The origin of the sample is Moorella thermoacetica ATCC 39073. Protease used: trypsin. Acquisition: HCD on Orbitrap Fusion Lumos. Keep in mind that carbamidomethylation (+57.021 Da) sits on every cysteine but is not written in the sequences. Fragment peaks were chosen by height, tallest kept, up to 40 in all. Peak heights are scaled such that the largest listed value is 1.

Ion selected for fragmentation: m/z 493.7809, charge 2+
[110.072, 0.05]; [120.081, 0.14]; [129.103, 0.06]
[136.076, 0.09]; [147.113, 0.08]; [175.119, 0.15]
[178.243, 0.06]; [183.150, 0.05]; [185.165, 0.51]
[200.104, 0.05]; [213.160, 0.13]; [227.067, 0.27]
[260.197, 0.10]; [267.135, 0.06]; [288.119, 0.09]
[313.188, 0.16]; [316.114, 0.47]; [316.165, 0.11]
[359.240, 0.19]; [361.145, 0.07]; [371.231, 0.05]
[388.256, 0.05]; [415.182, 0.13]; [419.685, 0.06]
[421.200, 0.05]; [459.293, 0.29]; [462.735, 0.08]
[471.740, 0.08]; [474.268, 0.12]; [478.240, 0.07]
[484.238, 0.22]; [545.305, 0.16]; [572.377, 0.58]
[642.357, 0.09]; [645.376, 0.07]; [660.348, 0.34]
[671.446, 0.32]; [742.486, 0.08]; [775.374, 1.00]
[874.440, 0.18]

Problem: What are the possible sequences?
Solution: (+42.01)-SDAVIAQIK (prob. 99%)

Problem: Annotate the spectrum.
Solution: 129.103 (y1-H2O), 147.113 (y1), 227.067 (b2-H2O), 260.197 (y2), 288.119 (a3), 313.188 (int. IAQ), 316.114 (b3), 371.231 (y3-NH3), 388.256 (y3), 415.182 (b4), 459.293 (y4), 572.377 (y5), 671.446 (y6), 742.486 (y7)
Likely also present: LVDWDAIR, charge 2, m/z 494.27; its peaks: 175.119 (y1), 213.160 (b2), 359.240 (y3), 474.268 (y4), 660.348 (y5), 775.374 (y6), 874.440 (y7)